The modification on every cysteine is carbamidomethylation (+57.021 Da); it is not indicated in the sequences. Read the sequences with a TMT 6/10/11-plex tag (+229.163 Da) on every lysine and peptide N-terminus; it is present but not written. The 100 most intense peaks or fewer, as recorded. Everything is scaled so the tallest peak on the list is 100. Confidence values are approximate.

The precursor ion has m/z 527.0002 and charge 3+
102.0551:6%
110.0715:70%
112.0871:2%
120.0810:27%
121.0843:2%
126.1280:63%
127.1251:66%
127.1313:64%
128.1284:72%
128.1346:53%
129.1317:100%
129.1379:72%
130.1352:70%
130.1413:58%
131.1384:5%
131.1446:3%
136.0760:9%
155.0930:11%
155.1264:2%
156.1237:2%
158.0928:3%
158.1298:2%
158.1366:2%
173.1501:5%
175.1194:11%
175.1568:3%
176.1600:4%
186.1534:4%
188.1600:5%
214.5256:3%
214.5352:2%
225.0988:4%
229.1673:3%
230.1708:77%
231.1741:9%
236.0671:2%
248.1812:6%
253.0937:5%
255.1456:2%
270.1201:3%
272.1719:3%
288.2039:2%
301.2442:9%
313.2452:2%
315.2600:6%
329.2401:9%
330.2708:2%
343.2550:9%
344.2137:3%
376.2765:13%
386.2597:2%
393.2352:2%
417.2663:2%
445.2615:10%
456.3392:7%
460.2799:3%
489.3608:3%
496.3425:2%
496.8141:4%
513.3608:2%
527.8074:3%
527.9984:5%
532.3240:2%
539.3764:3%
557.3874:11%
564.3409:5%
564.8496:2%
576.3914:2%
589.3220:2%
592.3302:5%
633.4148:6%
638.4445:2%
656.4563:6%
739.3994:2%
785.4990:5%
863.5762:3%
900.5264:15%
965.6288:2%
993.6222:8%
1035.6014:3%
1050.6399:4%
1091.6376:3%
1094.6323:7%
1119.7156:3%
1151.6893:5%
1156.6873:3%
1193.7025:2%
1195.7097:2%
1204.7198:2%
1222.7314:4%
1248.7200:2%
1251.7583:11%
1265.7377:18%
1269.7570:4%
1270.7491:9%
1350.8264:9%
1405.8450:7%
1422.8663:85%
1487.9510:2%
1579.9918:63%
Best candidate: VMEKGSLK (90%)
Calculated monoisotopic mass: 1577.9783 Da
Precursor error: +0.3 ppm
Intensity explained: 57%
Cleavages seen: 7 of 7
Protein: Tyrosine-protein phosphatase non-receptor type 1 (PTPN1, P18031)
Location: 113-120
Precursor neutral mass: 1577.979 Da
Order taken from the database: none
Fragment matches: E immonium = 102.0551; tag reporter = 126.1280; tag reporter = 127.1251; tag reporter = 127.1313; tag reporter = 128.1284; tag reporter = 128.1346; tag reporter = 129.1317; tag reporter = 129.1379; tag reporter = 130.1352; tag reporter = 130.1413; tag reporter = 131.1384; tag reporter = 131.1446; intact tag = 230.1708; intact tag 13C = 231.1741; a1 = 301.2442; b1 = 329.2401; y1 = 376.2765; b2 = 460.2799; y2 = 489.3608; y3 = 576.3914; b3 = 589.3220; y4 = 633.4148; y6 = 1119.7156

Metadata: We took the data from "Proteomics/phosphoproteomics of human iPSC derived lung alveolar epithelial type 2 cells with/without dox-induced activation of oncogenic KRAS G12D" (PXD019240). The material is from Homo sapiens. Tryptic digestion, TMT 10-plex labelling of eight samples, pooling, basic reversed-phase HPLC into 12 fractions; each fraction analysed directly for proteome and after phosphopeptide enrichment; HCD on Q Exactive HF-X; MaxQuant/Andromeda peak lists. Recorded for this sample: strain: iPSC line with NKX2-1 GFP and SFTPC tdTomato reporters; material: iPSC-derived alveolar epithelial type 2 cells; genotype: doxycycline-inducible KRAS G12D in AAVS1; extract: whole proteome; tmt mix: doxycycline vs vehicle. Digestion of the proteins employed trypsin. For these measurements the instrument was Q Exactive HF-X. Note that fragments of known charge are reported as if singly charged.